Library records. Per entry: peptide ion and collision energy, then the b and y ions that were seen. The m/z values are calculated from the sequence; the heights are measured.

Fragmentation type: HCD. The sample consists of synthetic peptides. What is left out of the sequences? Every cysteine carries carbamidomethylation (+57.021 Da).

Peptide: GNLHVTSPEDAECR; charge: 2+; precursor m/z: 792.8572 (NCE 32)
172.072 5 b2
175.119 8 y1
335.150 15 y2
422.215 48 b4
521.283 27 b5
535.229 24 y4
622.331 5 b6
650.256 3 y5
650.783 20 y11(2+)
709.363 3 b7
876.352 32 y7
963.384 29 y8
1064.431 100 y9
1163.500 51 y10
1300.559 11 y11

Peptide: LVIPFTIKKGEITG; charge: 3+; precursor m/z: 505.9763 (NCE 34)
177.087 17 y2
213.160 43 b2
290.171 2 y3
326.244 1 b3
473.782 6 y9(2+)
547.316 11 y10(2+)
595.843 100 y11(2+)
604.330 8 y6
652.385 27 y12(2+)
701.919 1 y13(2+)
732.425 11 y7
845.509 7 y8
946.557 17 y9
1093.625 9 y10
1190.678 8 y11

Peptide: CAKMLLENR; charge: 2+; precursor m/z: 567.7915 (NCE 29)
175.119 20 y1
232.075 27 b2
289.162 33 y2
360.170 14 b3
418.204 8 y3
452.258 46 y7(2+)
487.776 9 y8(2+)
491.210 24 b4
531.289 43 y4
604.295 17 b5
644.373 66 y5
775.413 100 y6
846.421 8 b7
903.508 56 y7